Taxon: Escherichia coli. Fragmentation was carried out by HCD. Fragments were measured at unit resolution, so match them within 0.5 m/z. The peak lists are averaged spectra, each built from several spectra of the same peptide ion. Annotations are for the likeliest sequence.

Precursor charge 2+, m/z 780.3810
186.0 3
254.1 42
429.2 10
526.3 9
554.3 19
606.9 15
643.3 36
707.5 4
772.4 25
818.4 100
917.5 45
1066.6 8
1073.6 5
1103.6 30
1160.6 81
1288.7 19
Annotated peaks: 254.1: b2-H2O; 429.2: a4; 554.3: b5-H2O; 643.3: b6; 707.5: b14++; 818.4: y8; 917.5: y9; 1103.6: y11; 1160.6: y12; 1288.7: y13
Ranked matches:
#1 (ac)-TQQGDAVAGELATEK 90%
Mods: acetylation on the N-terminus
Elemental formula: C64H106N18O27
Theoretical neutral mass: 1558.7475 Da
Intensity explained: 86%
Taxon: Escherichia coli